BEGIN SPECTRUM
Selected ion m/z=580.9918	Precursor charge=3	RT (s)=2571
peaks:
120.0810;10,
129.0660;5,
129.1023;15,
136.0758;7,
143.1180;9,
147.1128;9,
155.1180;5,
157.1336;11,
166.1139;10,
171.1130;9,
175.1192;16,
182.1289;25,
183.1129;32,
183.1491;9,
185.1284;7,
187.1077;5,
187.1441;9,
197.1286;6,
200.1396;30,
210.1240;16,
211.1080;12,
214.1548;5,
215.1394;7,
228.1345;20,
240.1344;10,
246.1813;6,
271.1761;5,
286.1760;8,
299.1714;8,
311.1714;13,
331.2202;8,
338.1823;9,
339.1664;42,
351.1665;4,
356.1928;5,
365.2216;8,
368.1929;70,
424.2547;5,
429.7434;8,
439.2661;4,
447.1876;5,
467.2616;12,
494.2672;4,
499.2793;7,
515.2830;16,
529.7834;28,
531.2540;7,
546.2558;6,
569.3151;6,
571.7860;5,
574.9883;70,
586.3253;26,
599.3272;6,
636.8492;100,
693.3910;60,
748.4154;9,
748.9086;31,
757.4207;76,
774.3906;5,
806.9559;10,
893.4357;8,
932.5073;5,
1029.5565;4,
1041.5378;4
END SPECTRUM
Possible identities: {"QVQITIAEELGVERR": "near certain"}
Modifications: none | Calculated monoisotopic mass: 1739.9530 Da | Precursor error: +0.3 ppm | Matched intensity: 66% | Species: Cupriavidus necator | Neutral mass: 1739.954 Da
Peak labels:
| m/z | ion |
|---|---|
| 175.12 | y1 |
| 331.22 | y2 |
| 166.11 | y2 2+ |
| 365.22 | y6 2+ |
| 429.74 | y7 2+ |
| 494.27 | y8 2+ |
| 529.78 | y9 2+ |
| 586.33 | y10 2+ |
| 636.85 | y11 2+ |
| 693.39 | y12 2+ |
| 757.42 | y13 2+ |
| 806.96 | y14 2+ |
| 228.13 | b2 |
| 356.19 | b3 |
| 599.33 | y5-NH3 |
| 1041.54 | y9-NH3 |
| 748.42 | y13-H2O 2+ |
| 748.91 | y13-NH3 2+ |
| 210.12 | b2-H2O |
| 211.11 | b2-NH3 |
| 338.18 | b3-H2O |
| 339.17 | b3-NH3 |
| 200.14 | a2 |
| 574.99 | p-H2O 3+ |
| 143.12 | internal LG-CO |
| 157.13 | internal IA-CO |
| 171.11 | internal LG |
| 185.13 | internal IA |
| 187.14 | internal IT-CO |
| 197.13 | internal IT-H2O |
| 215.14 | internal IT |
| 286.18 | internal TIA |

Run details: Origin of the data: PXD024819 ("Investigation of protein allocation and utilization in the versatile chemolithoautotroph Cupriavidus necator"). Sample species: Cupriavidus necator H16. Experimental condition: strain: H16 (DSM 428); genome: GCA_000009285.2; material: whole cells; setting: chemostat steady state; medium: minimal medium, ammonium limitation (fructose carbon source); dilution rate: 0.20 per hour. Digestion of the proteins employed trypsin. Acquisition: HCD on Q Exactive HF.